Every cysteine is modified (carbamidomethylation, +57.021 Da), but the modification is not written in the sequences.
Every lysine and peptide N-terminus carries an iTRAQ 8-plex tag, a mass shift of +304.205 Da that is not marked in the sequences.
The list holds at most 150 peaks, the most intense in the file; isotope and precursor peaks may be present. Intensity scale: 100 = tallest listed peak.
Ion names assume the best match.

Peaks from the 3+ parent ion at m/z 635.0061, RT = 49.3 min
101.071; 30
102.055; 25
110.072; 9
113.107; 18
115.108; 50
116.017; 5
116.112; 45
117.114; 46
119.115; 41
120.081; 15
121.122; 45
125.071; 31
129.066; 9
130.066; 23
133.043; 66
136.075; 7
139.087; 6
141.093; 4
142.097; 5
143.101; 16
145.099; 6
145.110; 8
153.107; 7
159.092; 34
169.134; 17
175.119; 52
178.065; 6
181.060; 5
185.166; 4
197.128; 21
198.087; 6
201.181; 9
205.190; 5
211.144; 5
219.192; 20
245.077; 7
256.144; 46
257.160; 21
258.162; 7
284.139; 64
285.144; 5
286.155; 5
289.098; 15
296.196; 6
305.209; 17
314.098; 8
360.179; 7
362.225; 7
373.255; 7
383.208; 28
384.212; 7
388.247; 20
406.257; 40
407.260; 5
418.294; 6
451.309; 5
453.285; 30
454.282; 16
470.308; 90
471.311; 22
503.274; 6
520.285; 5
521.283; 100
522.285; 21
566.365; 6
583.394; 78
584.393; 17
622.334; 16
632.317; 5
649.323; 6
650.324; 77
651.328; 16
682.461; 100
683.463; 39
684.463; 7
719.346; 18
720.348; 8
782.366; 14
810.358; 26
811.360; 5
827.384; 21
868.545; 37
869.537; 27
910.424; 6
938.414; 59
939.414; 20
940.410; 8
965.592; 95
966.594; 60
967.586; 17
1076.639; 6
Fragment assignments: 175.119: y1 +R | 373.255: y3 +VV | 470.308: y4 +P | 583.394: y5 +L | 682.461: y6 +V | 868.545: y7 +W | 965.592: y8 +P | 406.257: b1 +T | 521.283: b2 +D | 650.324: b3 +E | 810.358: b4 +C | 938.414: b5 +Q | 257.160: y2-NH3 | 453.285: y4-NH3 | 566.365: y5-NH3 | 1076.639: y9-NH3 | 503.274: b2-H2O | 632.317: b3-H2O | 622.334: a3 | 782.366: a4 | 910.424: a5 | 169.134: internal PV-CO | 197.128: internal PV | 211.144: internal LP | 245.077: internal DE | 256.144: internal PW-CO | 258.162: internal WV-CO | 284.139: internal PW | 286.155: internal WV | 289.098: internal CQ | 296.196: internal PVV | 383.208: internal PWV | 101.071: imm. Q | 102.055: imm. E | 133.043: imm. C(cam) | 159.092: imm. W | 113.107: tag reporter | 115.108: tag reporter | 116.112: tag reporter | 117.114: tag reporter | 119.115: tag reporter | 121.122: tag reporter | 285.144: internal PW M+1 | 384.212: internal PWV M+1 | 407.260: b1 M+1 | 471.311: y4 M+1 | 522.285: b2 M+1 | 584.393: y5 M+1 | 651.328: b3 M+1 | 683.463: y6 M+1 | 684.463: y6 M+2 | 811.360: b4 M+1 | 939.414: b5 M+1 | 940.410: b5 M+2 | 966.594: y8 M+1
Hits:
1. TDECQPWVLPVVR [0.99]
Theoretical neutral mass: 1901.9976 Da; Precursor error: -0.6 ppm; Explained intensity: 81%; Backbone bonds with an ion: 11 of 12; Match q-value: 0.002; Protein: aspartate transaminase (GOT1, A0A7R5UCR4); Position in protein: 12-24; Protein's organism: Ctenopharyngodon idella

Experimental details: enzyme=trypsin. MS used: Q Exactive.